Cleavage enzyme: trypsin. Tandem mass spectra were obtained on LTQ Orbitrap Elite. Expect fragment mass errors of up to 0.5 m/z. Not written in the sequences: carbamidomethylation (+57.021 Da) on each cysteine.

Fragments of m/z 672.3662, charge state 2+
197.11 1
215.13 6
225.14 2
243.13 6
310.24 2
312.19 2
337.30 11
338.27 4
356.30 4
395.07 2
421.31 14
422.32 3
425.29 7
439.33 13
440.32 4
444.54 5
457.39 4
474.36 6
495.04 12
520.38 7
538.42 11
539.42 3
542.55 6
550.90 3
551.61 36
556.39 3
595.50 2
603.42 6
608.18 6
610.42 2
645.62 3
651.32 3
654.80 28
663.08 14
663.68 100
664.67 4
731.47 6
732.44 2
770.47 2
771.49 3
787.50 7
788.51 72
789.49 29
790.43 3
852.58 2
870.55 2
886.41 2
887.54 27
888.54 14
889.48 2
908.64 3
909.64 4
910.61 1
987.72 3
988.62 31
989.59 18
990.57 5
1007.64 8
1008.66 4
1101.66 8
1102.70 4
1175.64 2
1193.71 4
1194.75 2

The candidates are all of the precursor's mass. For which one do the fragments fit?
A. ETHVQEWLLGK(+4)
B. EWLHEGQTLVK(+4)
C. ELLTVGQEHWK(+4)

Which one? C, ELLTVGQEHWK(+4). The counts of b and y ions that match are 6 for A, 3 for B and 20 for C.

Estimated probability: 99%
Peak identities: 663.68 is p-H2O^2 | 788.51 is y6 | 551.61 is y9^2 | 988.62 is y8 | 789.49 is y6 13C | 887.54 is y7 | 888.54 is y7 13C | 439.33 is b4-H2O | 495.04 is y8^2 | 538.42 is b5-H2O | 337.30 is y2 | 1101.66 is y9 | 1007.64 is b9 | 243.13 is b2 | 603.42 is y4 | 474.36 is y3 | 731.47 is y5 | 215.13 is a2 | 1102.70 is y9 13C | 1193.71 is b10 | 1008.66 is b9 13C | 356.30 is b3 | 771.49 is y6-NH3 | 539.42 is b5-H2O 13C | 556.39 is b5 | 1194.75 is b10 13C | 595.50 is b6-H2O | 1175.64 is b10-H2O | 852.58 is b8-H2O | 770.47 is y6-H2O | 732.44 is y5 13C | 225.14 is b2-H2O